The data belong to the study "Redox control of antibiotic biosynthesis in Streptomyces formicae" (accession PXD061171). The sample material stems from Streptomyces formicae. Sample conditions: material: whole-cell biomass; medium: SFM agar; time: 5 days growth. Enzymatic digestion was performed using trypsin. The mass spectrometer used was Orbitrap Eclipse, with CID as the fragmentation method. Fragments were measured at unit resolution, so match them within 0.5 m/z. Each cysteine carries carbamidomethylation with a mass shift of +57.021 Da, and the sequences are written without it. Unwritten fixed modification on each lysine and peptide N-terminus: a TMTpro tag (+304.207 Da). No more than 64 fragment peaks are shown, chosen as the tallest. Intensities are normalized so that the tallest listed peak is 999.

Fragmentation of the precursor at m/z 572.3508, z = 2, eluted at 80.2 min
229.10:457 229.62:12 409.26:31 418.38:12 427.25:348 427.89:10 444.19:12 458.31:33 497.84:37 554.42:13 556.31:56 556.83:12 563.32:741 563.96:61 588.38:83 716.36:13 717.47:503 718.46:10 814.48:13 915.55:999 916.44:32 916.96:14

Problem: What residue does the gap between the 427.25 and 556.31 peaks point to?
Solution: They sit 129.06 apart, and that matches glutamate (E) (residue mass 129.04).

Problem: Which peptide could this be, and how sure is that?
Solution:
* IAVEPTPL (near certain)

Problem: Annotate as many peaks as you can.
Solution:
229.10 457 y2
229.62 12 unassigned
409.26 31 y4-H2O
418.38 12 unassigned
427.25 348 y4
427.89 10 unassigned
444.19 12 unassigned
458.31 33 unassigned
497.84 37 unassigned
554.42 13 unassigned
556.31 56 y5
556.83 12 unassigned
563.32 741 precursor-H2O++
563.96 61 unassigned
588.38 83 b3
716.36 13 unassigned
717.47 503 b4
718.46 10 b4 iso1
814.48 13 b5
915.55 999 b6
916.44 32 b6 iso1
916.96 14 unassigned

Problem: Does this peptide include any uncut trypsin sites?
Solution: The peptide contains none.

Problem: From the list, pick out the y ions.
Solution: y2, y4 and y5.

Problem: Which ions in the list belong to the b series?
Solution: b3, b4, b5 and b6.

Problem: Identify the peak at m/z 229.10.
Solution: The peak at m/z 229.10 is assigned to y2, which represents the last 2 residues (PL), charge 1+.